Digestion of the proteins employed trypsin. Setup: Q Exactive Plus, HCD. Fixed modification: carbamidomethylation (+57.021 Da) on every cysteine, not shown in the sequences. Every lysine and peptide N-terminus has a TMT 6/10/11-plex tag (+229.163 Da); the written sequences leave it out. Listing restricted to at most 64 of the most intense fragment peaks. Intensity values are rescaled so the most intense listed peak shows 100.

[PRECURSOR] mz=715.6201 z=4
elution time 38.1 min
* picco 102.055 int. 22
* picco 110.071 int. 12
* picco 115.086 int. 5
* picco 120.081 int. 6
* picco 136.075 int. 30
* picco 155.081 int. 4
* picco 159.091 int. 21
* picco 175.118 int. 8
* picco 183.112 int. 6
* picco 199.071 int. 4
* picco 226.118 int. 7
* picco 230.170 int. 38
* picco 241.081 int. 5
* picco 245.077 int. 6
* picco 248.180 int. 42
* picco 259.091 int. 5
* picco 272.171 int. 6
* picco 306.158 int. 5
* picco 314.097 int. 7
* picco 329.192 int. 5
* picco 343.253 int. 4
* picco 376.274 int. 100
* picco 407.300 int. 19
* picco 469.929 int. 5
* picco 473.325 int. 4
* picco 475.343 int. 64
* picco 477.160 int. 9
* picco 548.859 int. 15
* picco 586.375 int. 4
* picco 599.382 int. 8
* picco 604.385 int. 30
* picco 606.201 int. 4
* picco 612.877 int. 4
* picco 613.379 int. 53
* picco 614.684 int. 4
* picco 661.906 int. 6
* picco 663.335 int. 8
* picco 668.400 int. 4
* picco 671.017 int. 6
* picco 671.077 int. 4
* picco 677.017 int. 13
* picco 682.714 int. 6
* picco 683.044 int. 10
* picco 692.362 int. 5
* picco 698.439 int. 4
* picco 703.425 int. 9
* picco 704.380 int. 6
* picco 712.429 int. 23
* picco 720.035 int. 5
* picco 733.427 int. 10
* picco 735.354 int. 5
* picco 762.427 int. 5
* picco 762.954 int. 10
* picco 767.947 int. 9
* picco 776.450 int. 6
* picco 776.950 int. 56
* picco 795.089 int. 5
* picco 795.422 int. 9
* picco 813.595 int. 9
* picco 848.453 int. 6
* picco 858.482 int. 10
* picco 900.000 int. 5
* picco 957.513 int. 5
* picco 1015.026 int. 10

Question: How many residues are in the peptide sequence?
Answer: Length: 18 residues.

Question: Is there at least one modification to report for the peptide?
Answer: The answer is yes: phosphorylation on T12.

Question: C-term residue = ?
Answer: Lysine, K.

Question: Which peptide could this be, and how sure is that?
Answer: LLKPGEEPTEYT[Phospho]DDEEVK
Posterior probability: 90%
Not ruled out: LLKPGEEPT[Phospho]EYTDDEEVK, 10%
Too few site-determining ions to place the modification firmly.

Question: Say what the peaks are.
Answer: Imm-E (102.06); Imm-Y (136.08); internal-PG (155.08); cleaved tag (230.17); internal-EE-H2O (241.08); internal-DE (245.08); internal-EE (259.09); b1+ (343.25); y1+ (376.27); b3++ (407.30); y2+ (475.34); b6++ (548.86); y3-H2O+ (586.38); y3+ (604.39); b7++ (613.38); b8++ (661.91); b9-H2O++ (703.43); b9++ (712.43); y4+ (733.43); b10-H2O++ (767.95); b10++ (776.95); b3+ (813.60); y5+ (848.45); b11++ (858.48); b12-H3PO4++ (900.00); b13-H3PO4++ (957.51); b14-H3PO4++ (1015.03)